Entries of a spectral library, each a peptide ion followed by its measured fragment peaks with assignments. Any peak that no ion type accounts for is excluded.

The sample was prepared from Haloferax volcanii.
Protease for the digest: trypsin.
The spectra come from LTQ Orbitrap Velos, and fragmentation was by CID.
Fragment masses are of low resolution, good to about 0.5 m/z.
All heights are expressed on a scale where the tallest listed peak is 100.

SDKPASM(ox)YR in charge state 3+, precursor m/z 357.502
203.1	13	b2
243.2	4	y3^2
250.2	2	b5^2
286.7	10	y4^2
293.7	3	b6^2
338.2	16	y2
370.8	7	y6^2
425.9	23	y7-H2O^2
434.9	100	y7^2
483.4	9	y8-H2O^2
485.2	8	y3
486.2	2	y3+i
492.4	38	y8^2
499.3	5	b5
554.3	3	y4-H2O
572.2	4	y4
573.3	1	y4+i
740.4	3	y6
Confidence in the match: 0.99

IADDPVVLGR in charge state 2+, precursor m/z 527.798
175.2	2	y1
185.2	18	b2
232.1	13	y2
300.2	7	b3
345.2	26	y3
397.3	2	b4-H2O
415.2	52	b4
416.3	4	b4+i
444.3	14	y4
445.3	3	y4+i
471.4	40	y9^2
512.2	7	b5
518.5	33	parent-H2O^2
543.5	6	y5
611.3	10	b6
640.4	100	y6
641.4	14	y6+i
710.4	22	b7
711.5	4	b7+i
755.5	26	y7
756.5	3	y7+i
823.5	19	b8
824.6	4	b8+i
870.5	98	y8
871.5	18	y8+i
880.5	3	b9
941.5	24	y9
942.5	5	y9+i
Confidence in the match: 0.99